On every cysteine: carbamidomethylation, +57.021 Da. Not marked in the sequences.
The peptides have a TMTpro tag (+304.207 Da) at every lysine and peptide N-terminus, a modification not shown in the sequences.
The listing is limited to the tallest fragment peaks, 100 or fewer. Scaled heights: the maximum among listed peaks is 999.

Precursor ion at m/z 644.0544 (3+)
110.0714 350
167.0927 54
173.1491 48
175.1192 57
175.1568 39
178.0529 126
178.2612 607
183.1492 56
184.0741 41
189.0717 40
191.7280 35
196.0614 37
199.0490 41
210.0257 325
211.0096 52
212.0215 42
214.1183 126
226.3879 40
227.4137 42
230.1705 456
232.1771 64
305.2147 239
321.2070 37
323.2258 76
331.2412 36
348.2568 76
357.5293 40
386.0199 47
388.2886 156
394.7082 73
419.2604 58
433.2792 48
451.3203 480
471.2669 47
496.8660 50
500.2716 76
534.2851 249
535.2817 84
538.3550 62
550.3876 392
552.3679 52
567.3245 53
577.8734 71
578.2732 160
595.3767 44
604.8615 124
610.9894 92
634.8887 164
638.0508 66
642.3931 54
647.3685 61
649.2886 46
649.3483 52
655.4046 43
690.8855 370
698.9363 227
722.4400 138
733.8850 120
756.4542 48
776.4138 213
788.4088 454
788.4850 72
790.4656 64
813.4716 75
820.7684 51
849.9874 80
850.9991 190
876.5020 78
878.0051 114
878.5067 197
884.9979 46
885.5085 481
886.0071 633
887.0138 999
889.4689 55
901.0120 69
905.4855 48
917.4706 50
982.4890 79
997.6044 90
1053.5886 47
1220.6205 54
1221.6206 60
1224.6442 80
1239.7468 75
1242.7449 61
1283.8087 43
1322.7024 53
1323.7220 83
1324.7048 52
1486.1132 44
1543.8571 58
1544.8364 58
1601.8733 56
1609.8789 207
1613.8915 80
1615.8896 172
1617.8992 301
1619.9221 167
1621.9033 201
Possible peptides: {"NDLEKGDVK": "near certain"}
Molecular formula: C66[13C]21H147N15[15N]6O26
Theoretical neutral mass: 1929.1353 Da
Bonds covered: 7 of 8
Protein's organism: Mus musculus
Annotated peaks: 305.21 = tag ion, 419.26 = b1, 451.32 = y1, 534.29 = b2, 550.39 = y2, 577.87 = y5++, 604.86 = b5++, 638.05 = prec-H2O+++, 642.39 = y6++, 647.37 = b3, 690.89 = b7++, 698.94 = y7++, 722.44 = y4, 756.45 = y8++, 776.41 = b4

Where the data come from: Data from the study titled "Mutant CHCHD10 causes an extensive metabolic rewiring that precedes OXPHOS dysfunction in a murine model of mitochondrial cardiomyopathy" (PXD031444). Sample organism: Mus musculus. Experimental condition: material: heart. Digestion enzyme: trypsin. The mass spectrometer used was Orbitrap Fusion Lumos, with HCD as the fragmentation method.